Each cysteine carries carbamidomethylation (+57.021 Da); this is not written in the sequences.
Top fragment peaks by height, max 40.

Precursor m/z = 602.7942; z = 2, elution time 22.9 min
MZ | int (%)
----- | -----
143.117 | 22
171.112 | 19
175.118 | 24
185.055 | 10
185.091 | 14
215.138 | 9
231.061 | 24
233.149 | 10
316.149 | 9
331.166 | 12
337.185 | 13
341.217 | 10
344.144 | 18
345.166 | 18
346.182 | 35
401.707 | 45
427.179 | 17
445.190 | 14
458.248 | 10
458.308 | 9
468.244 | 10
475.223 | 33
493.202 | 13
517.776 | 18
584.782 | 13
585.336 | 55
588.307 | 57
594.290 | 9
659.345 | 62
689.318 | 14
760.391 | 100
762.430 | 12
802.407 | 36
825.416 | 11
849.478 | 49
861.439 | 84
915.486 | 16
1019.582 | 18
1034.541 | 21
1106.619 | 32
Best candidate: DDLTTALEGNR 0.99
Monoisotopic mass: 1203.5731 Da
Explained intensity: 48%
Backbone bonds with an ion: 8 of 10
Protein: Branched-chain-amino-acid aminotransferase, cytosolic (BCAT1, P54687)
Residues: 314-324
Precursor neutral mass: 1203.574 Da
Peak assignments: y1 at 175.118 | y3 at 346.182 | y4 at 475.223 | y5 at 588.307 | y6 at 659.345 | y7 at 760.391 | y8 at 861.439 | b2 at 231.061 | b3 at 344.144 | b4 at 445.190 | b4-H2O at 427.179 | a3 at 316.149 | internal LT at 215.138

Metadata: The sample derives from Homo sapiens. Protein amino groups acetylated, ubiquitin removed by USP2 catalytic core, freed lysine amines chemically tagged; ubiquitinated peptides isolated by COFRADIC fractionation; LC-MS/MS on Q Exactive. Sample conditions: run type: fraction series; strain: Jurkat; material: cell lysate; extract: ubiquitinated peptides (COFRADIC enrichment); method: Q Exactive. Fragmentation type: HCD.